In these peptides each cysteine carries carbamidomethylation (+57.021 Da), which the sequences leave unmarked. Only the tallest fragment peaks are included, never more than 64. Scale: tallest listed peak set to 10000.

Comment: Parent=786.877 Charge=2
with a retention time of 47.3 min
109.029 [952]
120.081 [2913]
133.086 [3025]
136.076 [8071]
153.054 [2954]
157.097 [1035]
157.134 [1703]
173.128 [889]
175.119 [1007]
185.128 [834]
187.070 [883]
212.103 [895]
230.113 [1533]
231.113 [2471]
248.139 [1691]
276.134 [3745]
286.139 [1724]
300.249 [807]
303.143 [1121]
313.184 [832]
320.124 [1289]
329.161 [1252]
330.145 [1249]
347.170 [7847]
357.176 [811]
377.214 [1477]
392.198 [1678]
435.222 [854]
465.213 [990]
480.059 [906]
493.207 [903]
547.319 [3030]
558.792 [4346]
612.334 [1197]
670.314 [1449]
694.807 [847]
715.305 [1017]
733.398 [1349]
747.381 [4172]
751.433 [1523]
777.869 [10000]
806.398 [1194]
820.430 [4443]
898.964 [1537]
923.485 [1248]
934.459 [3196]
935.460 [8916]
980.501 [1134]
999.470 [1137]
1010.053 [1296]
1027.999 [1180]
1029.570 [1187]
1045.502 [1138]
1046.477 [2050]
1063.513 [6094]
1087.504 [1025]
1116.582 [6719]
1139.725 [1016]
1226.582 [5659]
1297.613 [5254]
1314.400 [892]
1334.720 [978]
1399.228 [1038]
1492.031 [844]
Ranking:
- QFAYQN[Deamidated]SWGLTTR | 95%
Elemental formula: C71H101N19O22
Calculated monoisotopic mass: 1571.7369 Da
Matched intensity: 52%
Bonds covered: 9 of 12
Protein: Bifunctional glutamate/proline--tRNA ligase (EPRS1, P07814)
Position in protein: 1266-1278
Residues the ladder does not order: Q1-F2, G9-L10
Labelled peaks: 777.869 precursor-H2O++, 935.460 y8+, 136.076 Y immonium, 347.170 b3+, 1063.513 y9+, 1226.582 y10+, 1297.613 y11+, 820.430 y7+, 276.134 b2+, 547.319 y5+, 120.081 F immonium, 248.139 a2+, 377.214 y3+, 733.398 y6+, 329.161 b3-H2O+, 330.145 b3-NH3+, 1045.502 y9-H2O+, 175.119 y1+, 493.207 b4-NH3+

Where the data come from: Sampled organism(s): Homo sapiens. Sample conditions: strain: A549; material: cells; treatment: TNF-alpha; extract: FLAG-TNF receptor complex pull-down, in-gel digestion; method: SILAC labelling; fraction: 2. The proteins underwent trypsin digestion. Fragmentation type: HCD.